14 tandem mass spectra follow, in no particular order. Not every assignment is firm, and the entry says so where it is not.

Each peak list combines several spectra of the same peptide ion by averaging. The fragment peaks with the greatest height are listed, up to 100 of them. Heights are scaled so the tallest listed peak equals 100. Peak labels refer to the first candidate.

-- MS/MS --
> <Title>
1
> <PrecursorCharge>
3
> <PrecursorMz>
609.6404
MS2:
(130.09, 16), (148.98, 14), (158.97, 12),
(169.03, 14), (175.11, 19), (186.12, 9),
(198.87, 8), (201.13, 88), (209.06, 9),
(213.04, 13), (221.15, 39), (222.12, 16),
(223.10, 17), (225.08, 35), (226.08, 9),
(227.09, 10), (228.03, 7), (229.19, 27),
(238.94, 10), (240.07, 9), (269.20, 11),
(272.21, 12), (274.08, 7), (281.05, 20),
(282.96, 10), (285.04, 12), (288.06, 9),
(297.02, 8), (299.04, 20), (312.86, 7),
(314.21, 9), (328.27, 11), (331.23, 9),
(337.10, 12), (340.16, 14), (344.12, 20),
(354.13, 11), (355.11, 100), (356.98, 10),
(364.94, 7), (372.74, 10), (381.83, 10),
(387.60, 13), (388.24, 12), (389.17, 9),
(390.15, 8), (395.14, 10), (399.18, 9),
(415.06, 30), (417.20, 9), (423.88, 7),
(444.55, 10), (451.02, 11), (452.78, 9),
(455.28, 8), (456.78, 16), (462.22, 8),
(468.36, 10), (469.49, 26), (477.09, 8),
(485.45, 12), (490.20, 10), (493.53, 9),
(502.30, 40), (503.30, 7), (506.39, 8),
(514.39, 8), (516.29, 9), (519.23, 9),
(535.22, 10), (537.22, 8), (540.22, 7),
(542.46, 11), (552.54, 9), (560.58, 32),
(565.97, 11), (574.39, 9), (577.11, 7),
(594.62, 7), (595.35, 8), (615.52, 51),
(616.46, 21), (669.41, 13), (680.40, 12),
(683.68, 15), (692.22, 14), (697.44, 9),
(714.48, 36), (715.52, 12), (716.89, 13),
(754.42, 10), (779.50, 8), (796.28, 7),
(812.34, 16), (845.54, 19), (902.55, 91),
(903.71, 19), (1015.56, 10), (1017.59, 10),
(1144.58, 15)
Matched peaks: 175.11: y1 +R, 388.24: y3 +NV, 502.30: y4 +N, 615.52: y5 +L, 714.48: y6 +V, 845.54: y7 +M, 902.55: y8 +G, 1015.56: y9 +I, 1144.58: y10 +E, 229.19: b2 +DL, 344.12: b3 +D, 221.15: b4++ +P, 812.34: b8, 697.44: y6-NH3, 201.13: a2, 503.30: y4 M+1, 616.46: y5 M+1, 715.52: y6 M+1, 903.71: y8 M+1
Possible sequences:
1. DLDPGNAEIGMVLNNVR (99%)
Modified residues: none
Stretches of unproven order: D1-L2, G5-A7, N15-V16

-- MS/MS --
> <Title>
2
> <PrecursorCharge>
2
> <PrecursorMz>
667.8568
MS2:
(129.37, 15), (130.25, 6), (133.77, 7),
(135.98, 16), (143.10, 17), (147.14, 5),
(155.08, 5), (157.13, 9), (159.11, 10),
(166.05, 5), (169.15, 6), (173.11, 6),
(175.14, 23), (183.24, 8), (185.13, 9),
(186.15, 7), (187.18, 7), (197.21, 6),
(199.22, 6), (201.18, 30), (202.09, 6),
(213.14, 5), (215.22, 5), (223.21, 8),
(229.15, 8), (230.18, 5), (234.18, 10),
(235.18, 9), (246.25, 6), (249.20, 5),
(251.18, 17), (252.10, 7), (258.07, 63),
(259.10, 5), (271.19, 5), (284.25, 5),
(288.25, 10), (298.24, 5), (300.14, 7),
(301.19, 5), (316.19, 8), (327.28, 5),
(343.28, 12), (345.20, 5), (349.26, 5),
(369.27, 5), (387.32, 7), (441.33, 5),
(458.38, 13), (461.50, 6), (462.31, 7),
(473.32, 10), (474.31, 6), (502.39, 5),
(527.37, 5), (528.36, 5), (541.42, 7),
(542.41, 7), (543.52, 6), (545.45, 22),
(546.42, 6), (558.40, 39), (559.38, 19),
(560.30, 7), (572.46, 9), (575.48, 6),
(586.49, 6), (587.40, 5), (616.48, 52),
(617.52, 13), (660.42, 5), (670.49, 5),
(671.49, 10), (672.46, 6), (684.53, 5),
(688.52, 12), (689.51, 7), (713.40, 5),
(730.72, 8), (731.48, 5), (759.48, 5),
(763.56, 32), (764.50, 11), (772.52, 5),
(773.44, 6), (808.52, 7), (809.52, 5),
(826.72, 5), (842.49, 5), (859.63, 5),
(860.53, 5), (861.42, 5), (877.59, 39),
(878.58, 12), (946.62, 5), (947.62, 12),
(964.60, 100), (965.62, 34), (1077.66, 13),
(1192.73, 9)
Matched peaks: 175.14: y1 +R, 288.25: y2 +I, 387.32: y3 +V, 545.45: y5 +SA, 616.48: y6 +A, 763.56: y7 +F, 877.59: y8 +N, 964.60: y9 +S, 1077.66: y10 +I, 1192.73: y11 +D, 143.10: b2 +AA, 258.07: b3 +D, 572.46: b6 +ISN, 157.13: y1-H2O, 527.37: y5-H2O, 946.62: y9-H2O, 947.62: y9-NH3, 772.52: b8-H2O, 773.44: b8-NH3, 343.28: a4, 458.38: y4 or b5, 546.42: y5 M+1, 617.52: y6 M+1, 764.50: y7 M+1, 878.58: y8 M+1, 965.62: y9 M+1
Possible sequences:
1. AADISNFASAVIR (99%)
Modified residues: none
Stretches of unproven order: S9-A10

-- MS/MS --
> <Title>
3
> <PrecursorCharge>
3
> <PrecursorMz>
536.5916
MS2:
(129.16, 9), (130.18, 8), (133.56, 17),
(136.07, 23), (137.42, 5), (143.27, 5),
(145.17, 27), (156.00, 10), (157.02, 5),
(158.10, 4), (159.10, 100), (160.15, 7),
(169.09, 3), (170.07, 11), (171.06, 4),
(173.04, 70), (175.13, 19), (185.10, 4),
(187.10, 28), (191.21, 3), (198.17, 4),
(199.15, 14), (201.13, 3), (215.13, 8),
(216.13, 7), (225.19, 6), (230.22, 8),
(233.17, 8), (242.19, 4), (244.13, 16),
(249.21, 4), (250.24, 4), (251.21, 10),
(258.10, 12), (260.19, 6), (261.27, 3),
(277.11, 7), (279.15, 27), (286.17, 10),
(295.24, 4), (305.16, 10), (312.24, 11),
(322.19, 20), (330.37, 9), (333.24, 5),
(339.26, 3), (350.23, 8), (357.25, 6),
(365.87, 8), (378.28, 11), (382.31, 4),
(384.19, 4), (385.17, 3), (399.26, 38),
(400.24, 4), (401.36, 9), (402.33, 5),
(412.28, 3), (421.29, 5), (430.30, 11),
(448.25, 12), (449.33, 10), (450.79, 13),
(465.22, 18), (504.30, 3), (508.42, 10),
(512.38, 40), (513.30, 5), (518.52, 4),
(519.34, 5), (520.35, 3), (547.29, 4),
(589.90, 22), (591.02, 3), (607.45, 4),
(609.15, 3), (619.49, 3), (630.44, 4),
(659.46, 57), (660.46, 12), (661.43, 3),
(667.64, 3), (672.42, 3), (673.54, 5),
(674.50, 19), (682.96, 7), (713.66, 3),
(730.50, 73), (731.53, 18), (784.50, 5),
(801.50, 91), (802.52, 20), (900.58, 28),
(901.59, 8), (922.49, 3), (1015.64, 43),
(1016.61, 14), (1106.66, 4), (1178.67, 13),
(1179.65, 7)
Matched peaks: 175.13: y1 +R, 312.24: y2 +H, 399.26: y3 +S, 512.38: y4 +L, 659.46: y5 +F, 330.37: y5++, 730.50: y6 +A, 801.50: y7 +A, 401.36: y7++, 900.58: y8 +V, 450.79: y8++, 1015.64: y9 +D, 508.42: y9++, 1178.67: y10 +Y, 589.90: y10++, 682.96: y11++ +W, 173.04: b2 +DG, 244.13: b3 +A, 430.30: b4 +W, 784.50: y7-NH3, 412.28: b4-H2O, 145.17: a2, 136.07: Imm-Y, 159.10: Imm-W, 400.24: y3 M+1, 513.30: y4 M+1, 660.46: y5 M+1, 731.53: y6 M+1, 802.52: y7 M+1, 901.59: y8 M+1, 1016.61: y9 M+1, 1179.65: y10 M+1
Possible sequences:
1. DGAWYDVAAFLSHR (99%)
Modified residues: none
Stretches of unproven order: D1-G2

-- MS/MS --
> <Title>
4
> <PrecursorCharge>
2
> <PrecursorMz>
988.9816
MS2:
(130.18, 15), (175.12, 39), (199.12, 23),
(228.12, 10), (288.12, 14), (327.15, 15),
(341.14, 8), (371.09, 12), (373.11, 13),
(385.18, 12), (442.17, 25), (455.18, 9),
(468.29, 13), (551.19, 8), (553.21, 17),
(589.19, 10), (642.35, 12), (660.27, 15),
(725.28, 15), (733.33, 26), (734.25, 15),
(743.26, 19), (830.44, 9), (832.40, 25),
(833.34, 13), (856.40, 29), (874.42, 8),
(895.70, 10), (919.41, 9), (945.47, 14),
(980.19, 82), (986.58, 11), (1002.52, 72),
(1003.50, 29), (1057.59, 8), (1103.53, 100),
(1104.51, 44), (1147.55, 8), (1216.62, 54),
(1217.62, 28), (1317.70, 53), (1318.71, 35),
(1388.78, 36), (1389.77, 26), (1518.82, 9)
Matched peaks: 175.12: y1 +R, 733.33: y5, 832.40: y6 +V, 945.47: y7 +L, 1002.52: y8 +G, 1103.53: y9 +T, 1216.62: y10 +L, 1317.70: y11 +T, 1388.78: y12 +A, 373.11: b4, 589.19: b6 +SE, 660.27: b7 +A, 874.42: b9 +TL, 442.17: b5-H2O, 642.35: b7-H2O, 743.26: b8-H2O, 856.40: b9-H2O, 980.19: precursor-H2O++, 734.25: y5 M+1, 833.34: y6 M+1, 1003.50: y8 M+1, 1104.51: y9 M+1, 1217.62: y10 M+1, 1318.71: y11 M+1, 1389.77: y12 M+1
Possible sequences:
1. EGGESEATLTGLVDEWKR (99%)
Modified residues: none
Stretches of unproven order: E1-E4, S5-E6, D14-K17

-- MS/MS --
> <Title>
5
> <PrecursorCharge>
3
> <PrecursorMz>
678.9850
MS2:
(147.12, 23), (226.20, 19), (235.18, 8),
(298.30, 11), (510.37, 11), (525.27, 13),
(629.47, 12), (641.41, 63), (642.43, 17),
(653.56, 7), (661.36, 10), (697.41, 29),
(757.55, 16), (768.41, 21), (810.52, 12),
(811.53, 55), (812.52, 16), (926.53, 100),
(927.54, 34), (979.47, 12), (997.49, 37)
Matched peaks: 147.12: y1 +K, 641.41: y5, 811.53: y7 +GL, 926.53: y8 +D, 510.37: b5, 810.52: b8 +QDG, 226.20: y2-H2O, 979.47: b10-NH3, 642.43: y5 M+1, 812.52: y7 M+1, 927.54: y8 M+1
Possible sequences:
1. DLGSHQDGDALDGLFSYPK (90%)
Modified residues: none
Stretches of unproven order: D1-H5, Q6-G8, D9-L11, G13-L14, F15-P18

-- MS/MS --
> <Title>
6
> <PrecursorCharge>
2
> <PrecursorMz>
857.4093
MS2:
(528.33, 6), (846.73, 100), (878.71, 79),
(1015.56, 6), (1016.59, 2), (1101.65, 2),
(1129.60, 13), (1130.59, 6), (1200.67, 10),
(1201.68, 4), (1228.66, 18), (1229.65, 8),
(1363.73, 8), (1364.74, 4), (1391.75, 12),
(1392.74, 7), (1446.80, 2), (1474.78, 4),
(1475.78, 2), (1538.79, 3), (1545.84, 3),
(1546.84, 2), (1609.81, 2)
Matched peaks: 528.33: y4, 1538.79: y13-NH3
Possible sequences:
1. ASAELSREENVYM[Oxidation]AK (60%)

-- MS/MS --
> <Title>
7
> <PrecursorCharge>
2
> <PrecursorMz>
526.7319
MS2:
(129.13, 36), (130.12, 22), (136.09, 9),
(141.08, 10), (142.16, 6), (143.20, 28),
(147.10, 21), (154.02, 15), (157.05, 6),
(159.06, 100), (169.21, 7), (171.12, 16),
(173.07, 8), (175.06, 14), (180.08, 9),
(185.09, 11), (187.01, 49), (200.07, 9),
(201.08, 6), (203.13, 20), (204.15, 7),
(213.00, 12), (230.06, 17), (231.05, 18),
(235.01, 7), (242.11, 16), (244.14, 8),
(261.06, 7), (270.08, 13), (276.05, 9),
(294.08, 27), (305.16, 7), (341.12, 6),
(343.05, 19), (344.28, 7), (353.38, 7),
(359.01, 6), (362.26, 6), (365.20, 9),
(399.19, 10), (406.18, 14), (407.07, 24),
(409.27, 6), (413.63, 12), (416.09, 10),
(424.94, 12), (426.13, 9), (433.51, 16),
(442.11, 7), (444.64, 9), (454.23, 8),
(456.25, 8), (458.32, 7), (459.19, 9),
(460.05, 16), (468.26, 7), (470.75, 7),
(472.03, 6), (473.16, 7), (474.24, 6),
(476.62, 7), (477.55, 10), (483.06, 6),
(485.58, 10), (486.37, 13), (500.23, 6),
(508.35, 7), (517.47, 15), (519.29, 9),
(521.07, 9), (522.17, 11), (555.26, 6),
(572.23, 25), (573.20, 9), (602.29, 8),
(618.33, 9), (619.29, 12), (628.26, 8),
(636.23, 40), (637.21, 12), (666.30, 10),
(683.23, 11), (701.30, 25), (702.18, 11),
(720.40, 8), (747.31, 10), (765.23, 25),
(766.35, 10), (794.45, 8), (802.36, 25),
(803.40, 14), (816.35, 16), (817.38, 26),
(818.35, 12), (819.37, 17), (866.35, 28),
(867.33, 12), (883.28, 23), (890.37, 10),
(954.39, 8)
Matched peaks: 147.10: y1 +K, 294.08: y2 +M[Oxidation], 407.07: y3 +L, 522.17: y4 +D, 636.23: y5 +N, 765.23: y6 +E, 866.35: y7 +T, 187.01: b2 +DA, 129.13: y1-H2O, 276.05: y2-H2O, 747.31: y6-H2O, 270.08: b3-H2O, 159.06: a2, 637.21: y5 M+1, 766.35: y6 M+1, 867.33: y7 M+1
Possible sequences:
1. DATENDLM[Oxidation]K (99%)
Modified residues: oxidation on M8
Stretches of unproven order: D1-A2

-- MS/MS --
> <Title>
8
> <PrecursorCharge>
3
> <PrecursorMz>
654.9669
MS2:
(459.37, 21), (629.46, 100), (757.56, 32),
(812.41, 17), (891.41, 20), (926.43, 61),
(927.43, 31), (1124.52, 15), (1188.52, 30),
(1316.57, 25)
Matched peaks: 459.37: y4, 629.46: y6 +IG, 757.56: y7 +Q, 812.41: b7-H2O, 926.43: b8-H2O, 1188.52: b10-H2O, 1316.57: b11-H2O, 927.43: b8-H2O M+1
Possible sequences:
1. ESVDM[Oxidation]HDNFDQIGLAQK (60%)

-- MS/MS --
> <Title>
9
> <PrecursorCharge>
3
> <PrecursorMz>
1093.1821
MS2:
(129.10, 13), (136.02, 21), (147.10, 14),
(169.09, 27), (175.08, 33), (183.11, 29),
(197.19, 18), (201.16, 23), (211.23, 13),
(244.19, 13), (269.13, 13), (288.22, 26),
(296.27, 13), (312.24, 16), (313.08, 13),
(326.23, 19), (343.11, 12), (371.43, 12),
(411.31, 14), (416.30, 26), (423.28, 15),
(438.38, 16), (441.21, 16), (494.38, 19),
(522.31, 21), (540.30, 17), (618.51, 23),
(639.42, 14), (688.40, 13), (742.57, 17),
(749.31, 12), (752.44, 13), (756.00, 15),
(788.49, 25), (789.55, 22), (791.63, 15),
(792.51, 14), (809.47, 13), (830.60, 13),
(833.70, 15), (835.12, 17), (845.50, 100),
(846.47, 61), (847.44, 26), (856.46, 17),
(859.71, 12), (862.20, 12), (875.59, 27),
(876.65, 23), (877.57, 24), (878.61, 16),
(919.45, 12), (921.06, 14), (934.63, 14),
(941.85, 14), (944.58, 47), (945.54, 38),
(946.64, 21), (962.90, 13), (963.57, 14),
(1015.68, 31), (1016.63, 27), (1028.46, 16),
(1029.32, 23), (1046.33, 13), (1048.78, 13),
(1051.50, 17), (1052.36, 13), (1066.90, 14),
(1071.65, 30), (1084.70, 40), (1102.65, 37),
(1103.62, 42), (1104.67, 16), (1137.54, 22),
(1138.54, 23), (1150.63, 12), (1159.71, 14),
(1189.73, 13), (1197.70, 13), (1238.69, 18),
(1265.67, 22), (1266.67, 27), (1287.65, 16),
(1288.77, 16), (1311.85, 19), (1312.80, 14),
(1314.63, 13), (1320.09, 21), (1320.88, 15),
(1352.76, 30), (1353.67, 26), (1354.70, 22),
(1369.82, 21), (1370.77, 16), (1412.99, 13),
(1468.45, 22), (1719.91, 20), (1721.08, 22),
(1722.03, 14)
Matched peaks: 175.08: y1 +R, 288.22: y2 +I, 416.30: y3 +Q, 618.51: y5 +SD, 788.49: y7 +GL, 845.50: y8 +G, 944.58: y9 +V, 1015.68: y10 +A, 1102.65: y11 +S, 1265.67: y12 +Y, 1352.76: y13 +S, 1051.50: y20++, 1238.69: y23++ +NM[Oxidation]L, 1320.09: y24++ +Y, 1369.82: y25++ +V, 441.21: b4, 540.30: b5 +V, 639.42: b6 +V, 856.46: b15++, 963.57: b17++ +N[Deamidated]V, 326.23: b3-H2O, 522.31: b5-H2O, 201.16: a2, 423.28: b4-H2O or y8++, 136.02: Imm-Y, 846.47: y8 M+1, 1353.67: y13 M+1
Possible sequences:
1. EVDPVVYNM[Oxidation]LHEDPGN[Deamidated]VSYSAVGGLSDQIR (75%)
2. EVDPVVYN[Deamidated]M[Oxidation]LHEDPGNVSYSAVGGLSDQIR (25%)
Same sequence; the site is what is uncertain.

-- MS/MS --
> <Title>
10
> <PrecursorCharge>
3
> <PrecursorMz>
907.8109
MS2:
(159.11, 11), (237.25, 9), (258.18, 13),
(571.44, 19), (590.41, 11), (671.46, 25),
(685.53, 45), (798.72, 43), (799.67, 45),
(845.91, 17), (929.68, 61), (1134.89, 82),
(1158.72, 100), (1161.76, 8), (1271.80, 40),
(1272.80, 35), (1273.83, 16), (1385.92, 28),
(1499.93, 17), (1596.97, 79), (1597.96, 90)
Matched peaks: 571.44: y5, 685.53: y6 +N, 798.72: y7 +L, 929.68: y8 +M, 1158.72: y10 +ND, 1271.80: y11 +I, 1499.93: y13 +DL, 1596.97: y14 +P, 590.41: a5, 1272.80: y11 M+1, 1597.96: y14 M+1
Possible sequences:
1. AVHFYLQEHPDLINDMLNVLALR (90%)
Modified residues: none
Stretches of unproven order: A1-H9, D11-L12, N14-D15, V19-R23

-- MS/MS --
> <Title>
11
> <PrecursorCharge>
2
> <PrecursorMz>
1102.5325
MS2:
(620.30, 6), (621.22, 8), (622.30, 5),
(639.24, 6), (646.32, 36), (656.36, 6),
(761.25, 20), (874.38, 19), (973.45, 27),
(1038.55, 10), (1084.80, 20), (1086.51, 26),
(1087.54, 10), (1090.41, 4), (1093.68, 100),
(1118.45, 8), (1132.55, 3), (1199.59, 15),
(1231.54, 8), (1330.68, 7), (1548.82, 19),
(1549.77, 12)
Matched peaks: 646.32: y5, 761.25: y6 +D, 874.38: y7 +I, 973.45: y8 +V, 1086.51: y9 +L, 1199.59: y10 +L, 1548.82: y13 +PDH, 656.36: b7, 1118.45: b11, 1231.54: b12 +L, 1330.68: b13 +V, 639.24: b7-NH3, 1090.41: a11, 1093.68: precursor-H2O++, 1087.54: y9 M+1, 1549.77: y13 M+1
Possible sequences:
1. EGPNGSNPDHLLVIDIDENR (90%)
Modified residues: none
Stretches of unproven order: E1-N7, P8-H10, I16-R20

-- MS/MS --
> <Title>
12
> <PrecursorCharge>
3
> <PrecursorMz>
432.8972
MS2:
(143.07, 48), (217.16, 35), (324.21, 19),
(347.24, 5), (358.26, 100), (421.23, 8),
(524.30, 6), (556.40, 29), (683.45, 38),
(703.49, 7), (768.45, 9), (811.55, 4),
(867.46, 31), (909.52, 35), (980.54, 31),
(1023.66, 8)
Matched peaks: 1023.66: y9, 143.07: b2 +AA, 811.55: y7-H2O
Possible sequences:
1. AAMGHPEPFLVK (90%)
Modified residues: none
Stretches of unproven order: G4-K12

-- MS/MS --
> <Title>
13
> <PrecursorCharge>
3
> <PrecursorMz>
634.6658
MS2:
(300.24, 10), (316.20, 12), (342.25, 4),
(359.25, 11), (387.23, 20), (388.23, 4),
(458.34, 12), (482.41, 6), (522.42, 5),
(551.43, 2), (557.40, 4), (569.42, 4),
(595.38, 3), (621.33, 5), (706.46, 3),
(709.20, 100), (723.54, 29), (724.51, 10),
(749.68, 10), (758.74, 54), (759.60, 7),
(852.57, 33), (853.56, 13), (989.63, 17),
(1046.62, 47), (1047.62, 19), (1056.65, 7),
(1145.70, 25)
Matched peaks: 723.54: y7, 852.57: y8 +E, 989.63: y9 +H, 1046.62: y10 +G, 1145.70: y11 +V, 709.20: y14++ +ATV, 758.74: y15++ +V, 387.23: b4, 557.40: b6 +VA, 342.25: y3-NH3, 706.46: y7-NH3, 749.68: y15-H2O++, 458.34: a5, 359.25: y3 or a4, 388.23: b4 M+1, 724.51: y7 M+1, 853.56: y8 M+1, 1047.62: y10 M+1
Possible sequences:
1. ADAEVATVVGHEVGHAIAR (99%)
Modified residues: none
Stretches of unproven order: A1-E4, T7-V8, V13-R19

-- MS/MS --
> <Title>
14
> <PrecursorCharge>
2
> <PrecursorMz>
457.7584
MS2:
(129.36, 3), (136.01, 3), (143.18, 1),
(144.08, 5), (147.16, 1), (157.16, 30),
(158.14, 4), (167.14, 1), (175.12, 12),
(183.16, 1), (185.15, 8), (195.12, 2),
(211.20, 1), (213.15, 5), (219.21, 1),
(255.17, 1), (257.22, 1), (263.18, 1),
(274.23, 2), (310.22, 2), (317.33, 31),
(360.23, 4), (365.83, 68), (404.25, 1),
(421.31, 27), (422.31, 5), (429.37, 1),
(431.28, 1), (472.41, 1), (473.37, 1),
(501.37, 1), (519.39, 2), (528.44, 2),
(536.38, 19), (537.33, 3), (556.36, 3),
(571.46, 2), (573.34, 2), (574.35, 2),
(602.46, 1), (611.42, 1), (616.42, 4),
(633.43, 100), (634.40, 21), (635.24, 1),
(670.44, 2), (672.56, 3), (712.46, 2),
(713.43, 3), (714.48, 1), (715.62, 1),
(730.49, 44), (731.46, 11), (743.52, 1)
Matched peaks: 175.12: y1 +R, 274.23: y2 +V, 421.31: y3 +F, 536.38: y4 +D, 633.43: y5 +P, 317.33: y5++, 730.49: y6 +P, 365.83: y6++, 185.15: b2 +AL, 519.39: y4-NH3, 616.42: y5-NH3, 713.43: y6-NH3, 157.16: a2, 537.33: y4 M+1, 634.40: y5 M+1, 714.48: y6-NH3 M+1, 731.46: y6 M+1
Possible sequences:
1. ALPPDFVR (99%)
Modified residues: none
Stretches of unproven order: A1-L2

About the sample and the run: Biological source: Zea mays. The fragments were produced by HCD. MS2 resolution: low (0.5 m/z tolerance).